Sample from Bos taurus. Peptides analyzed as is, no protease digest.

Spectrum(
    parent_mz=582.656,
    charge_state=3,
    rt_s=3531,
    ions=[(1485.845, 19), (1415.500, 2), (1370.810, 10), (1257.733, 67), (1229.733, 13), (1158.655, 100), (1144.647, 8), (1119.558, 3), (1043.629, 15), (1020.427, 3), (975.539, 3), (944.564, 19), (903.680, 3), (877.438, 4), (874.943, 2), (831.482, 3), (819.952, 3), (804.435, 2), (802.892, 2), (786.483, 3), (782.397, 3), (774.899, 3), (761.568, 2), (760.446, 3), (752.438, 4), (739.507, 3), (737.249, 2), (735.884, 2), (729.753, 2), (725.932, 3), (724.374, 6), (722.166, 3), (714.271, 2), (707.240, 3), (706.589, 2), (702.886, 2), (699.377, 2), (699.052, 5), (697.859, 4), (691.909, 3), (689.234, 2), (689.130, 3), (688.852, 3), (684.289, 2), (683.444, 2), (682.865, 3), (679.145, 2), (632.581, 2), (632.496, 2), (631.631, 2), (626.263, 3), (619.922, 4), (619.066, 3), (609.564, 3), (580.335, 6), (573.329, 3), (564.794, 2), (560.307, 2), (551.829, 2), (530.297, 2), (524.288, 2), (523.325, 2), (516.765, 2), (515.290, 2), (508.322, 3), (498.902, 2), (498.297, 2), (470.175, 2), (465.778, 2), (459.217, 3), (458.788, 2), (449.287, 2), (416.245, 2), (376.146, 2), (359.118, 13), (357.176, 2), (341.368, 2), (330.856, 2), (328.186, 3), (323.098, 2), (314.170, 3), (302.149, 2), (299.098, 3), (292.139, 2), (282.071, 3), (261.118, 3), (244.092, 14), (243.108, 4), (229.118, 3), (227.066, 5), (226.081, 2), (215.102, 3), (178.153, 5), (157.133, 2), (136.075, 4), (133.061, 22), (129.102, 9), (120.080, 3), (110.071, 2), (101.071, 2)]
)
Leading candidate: GPHAGKLVAIVDVIDQN
Reliability: confident
PTMs: none | Chemical formula: C77H128N22O24 | Calculated mass: 1744.9472 Da | Matched intensity: 61% | Bond coverage: 10 of 16 | Protein match: Large ribosomal subunit protein eL14 (RPL14, Q3T0U2) | Residues: 18-34 | Organism: Bos taurus
Fragment matches: imm Q = 101.071; imm H = 110.071; y1 = 133.061; int VD = 215.102; int ID = 229.118; y2-H2O = 243.108; y2-NH3 = 244.092; y2 = 261.118; b3 = 292.139; int VDV = 314.170; int IVD = 328.186; int IDQ = 357.176; y3-NH3 = 359.118; y3 = 376.146; b9(2+) = 416.245; b8 = 760.446; b9 = 831.482; b10 = 944.564; b11 = 1043.629; b12 = 1158.655; a13 = 1229.733; b13 = 1257.733; b14 = 1370.810; b15 = 1485.845